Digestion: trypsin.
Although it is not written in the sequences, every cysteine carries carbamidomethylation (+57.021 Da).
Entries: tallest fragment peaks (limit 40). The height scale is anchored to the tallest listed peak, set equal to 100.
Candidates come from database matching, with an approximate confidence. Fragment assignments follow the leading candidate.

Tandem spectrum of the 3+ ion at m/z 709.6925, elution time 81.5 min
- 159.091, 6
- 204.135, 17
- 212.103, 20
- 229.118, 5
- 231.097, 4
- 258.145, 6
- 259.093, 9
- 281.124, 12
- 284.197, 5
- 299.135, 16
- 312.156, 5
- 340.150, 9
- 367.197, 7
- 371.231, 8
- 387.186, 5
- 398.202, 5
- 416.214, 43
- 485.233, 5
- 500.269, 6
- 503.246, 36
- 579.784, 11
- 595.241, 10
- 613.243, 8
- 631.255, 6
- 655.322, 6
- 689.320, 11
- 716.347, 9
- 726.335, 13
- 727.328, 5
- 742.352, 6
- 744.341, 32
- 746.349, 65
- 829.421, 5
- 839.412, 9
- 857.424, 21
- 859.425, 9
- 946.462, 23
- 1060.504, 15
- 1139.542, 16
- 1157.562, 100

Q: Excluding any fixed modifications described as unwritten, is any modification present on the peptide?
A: No reportable modification.

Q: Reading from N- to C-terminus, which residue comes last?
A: K (lysine).

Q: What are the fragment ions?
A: [(1157.562, "y11"), (746.349, "y7"), (416.214, "y4"), (503.246, "y5"), (744.341, "b7"), (946.462, "y9"), (857.424, "b8"), (212.103, "internal-PN"), (204.135, "y2"), (1139.542, "y11-H2O"), (299.135, "internal-PNS"), (1060.504, "y10"), (726.335, "b7-H2O"), (281.124, "internal-PNS-H2O"), (689.320, "y6"), (859.425, "y8"), (839.412, "b8-H2O"), (259.093, "b2"), (340.150, "b3-H2O"), (716.347, "a7"), (613.243, "b6-H2O"), (371.231, "internal-SGLI"), (655.322, "internal-PNSLGW"), (258.145, "internal-SGL"), (631.255, "b6"), (159.091, "immonium W"), (229.118, "internal-EV"), (398.202, "y4-H2O"), (284.197, "internal-GLI"), (485.233, "y5-H2O"), (387.186, "internal-ESGL"), (231.097, "a2")]

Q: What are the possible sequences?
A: EEVESGLIIPNSLGWSPDGK
ID confidence: 0.99

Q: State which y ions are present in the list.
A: y2, y4, y5, y6, y7, y8, y9, y10 and y11.

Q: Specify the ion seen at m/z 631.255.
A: Ion: b6. m/z: 631.255. Corresponds to the first 6 residues (EEVESG), charge 1+.

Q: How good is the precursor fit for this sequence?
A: By calculation the m/z is 709.6917, which means an error of +1.2 ppm.

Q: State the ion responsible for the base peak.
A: The peak at m/z 1157.562 belongs to y11, i.e. the last 11 residues (PNSLGWSPDGK), charge 1+.